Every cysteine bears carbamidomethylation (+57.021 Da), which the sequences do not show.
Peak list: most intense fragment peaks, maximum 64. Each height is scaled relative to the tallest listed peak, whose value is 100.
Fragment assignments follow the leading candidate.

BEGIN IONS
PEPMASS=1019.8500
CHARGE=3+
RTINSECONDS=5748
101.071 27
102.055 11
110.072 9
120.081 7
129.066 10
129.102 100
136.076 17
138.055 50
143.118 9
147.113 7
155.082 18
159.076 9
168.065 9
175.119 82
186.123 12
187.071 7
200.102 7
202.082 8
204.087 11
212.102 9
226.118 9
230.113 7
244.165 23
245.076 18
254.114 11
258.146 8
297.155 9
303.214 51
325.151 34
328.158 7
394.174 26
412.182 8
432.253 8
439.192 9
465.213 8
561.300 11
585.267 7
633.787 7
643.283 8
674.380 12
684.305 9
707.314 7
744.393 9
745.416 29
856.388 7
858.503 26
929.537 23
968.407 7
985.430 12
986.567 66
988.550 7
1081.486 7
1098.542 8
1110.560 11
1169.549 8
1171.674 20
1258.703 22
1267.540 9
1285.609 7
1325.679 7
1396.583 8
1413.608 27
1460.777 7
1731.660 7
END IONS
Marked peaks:
y1	175.119
y9	986.567
y2	303.214
y6	745.416
a1	101.071
b12	1413.608
y7	858.503
y8	929.537
y12	1258.703
y11	1171.674
internal DE	245.076
y5	674.380
b8	985.430
internal GK	186.123
imm(E)	102.055
y4	561.300
internal GA	129.066
b4-17	439.192
internal AD-28	159.076
b11-17	1267.540
y3	432.253
internal NS	202.082
b10	1169.549
b12-17	1396.583
internal EK	258.146
b3	328.158
b7	856.388
b12^2	707.314
b8-17	968.407
internal AD	187.071
b9-17	1081.486
b5	585.267
b11-18^2	633.787
b2	200.102
Proposed sequence: QAQQERDELADEIANSSGKGALALEEKR with an M+1 precursor [high]
PTMs: none | Formula: C125H210N40O49 | Calculated mass: 3055.5170 Da | Share of listed intensity explained: 56% | Protein: Myosin-9 (MYH9, P35579) | Position in protein: 1698-1725 | Species: Homo sapiens | Measured neutral mass: 3056.528 Da (M+1 peak)

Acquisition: Sampled organism(s): Homo sapiens. Recorded for this sample: strain: HUVEC (primary human umbilical vein endothelial cells); material: endothelial cells; extract: cytoplasmic protein fraction; treatment: untreated control; method: Q Exactive, data-dependent acquisition, label-free. The enzyme used for digestion was trypsin. The method of fragmentation was HCD.